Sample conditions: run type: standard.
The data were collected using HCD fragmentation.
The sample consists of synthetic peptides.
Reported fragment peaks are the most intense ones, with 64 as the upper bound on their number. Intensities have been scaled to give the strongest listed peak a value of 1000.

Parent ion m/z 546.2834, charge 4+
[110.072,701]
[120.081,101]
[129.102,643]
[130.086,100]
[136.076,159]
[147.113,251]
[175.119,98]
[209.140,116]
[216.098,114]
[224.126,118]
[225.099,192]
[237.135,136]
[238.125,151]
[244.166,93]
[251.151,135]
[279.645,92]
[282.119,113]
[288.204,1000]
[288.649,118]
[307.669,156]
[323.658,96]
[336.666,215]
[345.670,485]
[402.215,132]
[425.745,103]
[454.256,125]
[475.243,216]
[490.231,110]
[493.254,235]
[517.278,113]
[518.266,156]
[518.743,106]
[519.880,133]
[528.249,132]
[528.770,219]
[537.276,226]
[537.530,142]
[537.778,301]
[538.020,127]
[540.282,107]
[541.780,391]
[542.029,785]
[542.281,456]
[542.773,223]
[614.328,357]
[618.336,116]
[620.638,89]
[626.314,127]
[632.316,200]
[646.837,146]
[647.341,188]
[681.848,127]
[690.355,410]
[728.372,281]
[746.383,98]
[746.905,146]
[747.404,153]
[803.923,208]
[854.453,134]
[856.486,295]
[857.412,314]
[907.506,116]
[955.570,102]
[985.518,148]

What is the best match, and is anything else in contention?
HSLHTNLSGHLKENPNDLR
Probability correct: 99%

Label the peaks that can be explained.
y2 at 288.204 | p-NH3^4 at 542.029 | imm H at 110.072 | b6^2 at 345.670 | p-NH3^4 iso1 at 542.281 | y12^2 at 690.355 | p-H2O^4 at 541.780 | y5 at 614.328 | y7 at 857.412 | y6 at 728.372 | y8^2 at 493.254 | b10^2 at 542.773 | b4 at 475.243 | b6-H2O^2 at 336.666 | y14^2 at 803.923 | b17^3 at 632.316 | b2 at 225.099 | y11^2 iso1 at 647.341 | y5^2 at 307.669 | y13^2 iso1 at 747.404 | b4^2 at 238.125 | y8 at 985.518 | y13^2 at 746.905 | y11^2 at 646.837 | internal LH at 251.151 | y15^2 at 854.453 | b7^2 at 402.215 | y12-NH3^2 at 681.848 | b5^2 at 288.649 | y10^2 at 618.336 | internal TN at 216.098 | y4 at 517.278 | internal SGH at 282.119 | y1 at 175.119 | b5-H2O^2 at 279.645

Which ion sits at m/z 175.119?
What appears at m/z 175.119 is y1, namely the last residue (R), charge 1+.

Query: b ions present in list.
b2, b4, b5, b6, b7, b10 and b17.

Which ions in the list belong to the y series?
y1, y2, y4, y5, y6, y7, y8, y10, y11, y12, y13, y14 and y15.

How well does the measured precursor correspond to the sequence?
Referenced to the computed m/z of 546.2833, the error is +0.3 ppm.